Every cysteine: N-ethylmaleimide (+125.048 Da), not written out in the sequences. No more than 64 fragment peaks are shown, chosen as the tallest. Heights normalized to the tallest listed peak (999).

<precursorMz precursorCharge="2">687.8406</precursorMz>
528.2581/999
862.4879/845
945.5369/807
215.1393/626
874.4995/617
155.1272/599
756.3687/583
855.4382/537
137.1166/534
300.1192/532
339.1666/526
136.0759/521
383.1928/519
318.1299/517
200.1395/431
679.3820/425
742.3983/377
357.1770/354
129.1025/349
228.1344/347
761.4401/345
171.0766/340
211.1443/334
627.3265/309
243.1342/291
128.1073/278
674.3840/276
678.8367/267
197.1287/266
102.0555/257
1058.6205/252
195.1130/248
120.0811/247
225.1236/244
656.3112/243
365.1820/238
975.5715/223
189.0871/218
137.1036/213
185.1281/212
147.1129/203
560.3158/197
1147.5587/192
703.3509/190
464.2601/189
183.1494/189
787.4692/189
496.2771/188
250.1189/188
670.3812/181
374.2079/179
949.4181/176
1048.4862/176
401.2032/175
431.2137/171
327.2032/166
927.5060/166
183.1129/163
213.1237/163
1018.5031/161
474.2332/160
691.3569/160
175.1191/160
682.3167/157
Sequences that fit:
1. ELNYVEVPM[+15.9949]EK[+8.0142], almost certain
Elemental formula: C54[13C]6H95N11[15N]2O21S
Cleavages seen: 7 of 10
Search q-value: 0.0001
Measured neutral mass: 1373.667 Da
Residues the ladder does not order: E1-L2, P8-E10
Ions assigned:
528.2581/999 y(4)
862.4879/845 ?
945.5369/807 ?
215.1393/626 a(2)
874.4995/617 ?
155.1272/599 y(1)
756.3687/583 y(6)
855.4382/537 y(7)
137.1166/534 y(1)-18
300.1192/532 ?
339.1666/526 b(3)-18
136.0759/521 immonium Y
383.1928/519 ?
318.1299/517 ?
200.1395/431 ?
679.3820/425 ?
742.3983/377 ?
357.1770/354 b(3)
129.1025/349 ?
228.1344/347 ?
761.4401/345 ?
171.0766/340 ?
211.1443/334 ?
627.3265/309 y(5)
243.1342/291 b(2)
128.1073/278 ?
674.3840/276 ?
678.8367/267 prec-18^2
197.1287/266 ?
102.0555/257 a(1)
1058.6205/252 ?
195.1130/248 ?
120.0811/247 ?
225.1236/244 b(2)-18
656.3112/243 ?
365.1820/238 ?
975.5715/223 ?
189.0871/218 ?
137.1036/213 ?
185.1281/212 ?
147.1129/203 ?
560.3158/197 ?
1147.5587/192 ?
703.3509/190 ?
464.2601/189 y(4)-64
183.1494/189 ?
787.4692/189 ?
496.2771/188 ?
250.1189/188 ?
670.3812/181 ?
374.2079/179 ?
949.4181/176 ?
1048.4862/176 ?
401.2032/175 ?
431.2137/171 ?
327.2032/166 ?
927.5060/166 ?
183.1129/163 ?
213.1237/163 ?
1018.5031/161 y(8)
474.2332/160 ?
691.3569/160 ?
175.1191/160 ?
682.3167/157 ?

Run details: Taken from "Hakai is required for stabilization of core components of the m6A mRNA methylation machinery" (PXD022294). The sample is from Drosophila melanogaster. Experimental condition: strain: S2R+; material: cells; silac mix: Hakai knockdown (heavy) vs lacZ control knockdown (light), forward. Enzyme used for proteolysis: trypsin. The instrument was Q Exactive Plus, and the fragmentation method was HCD.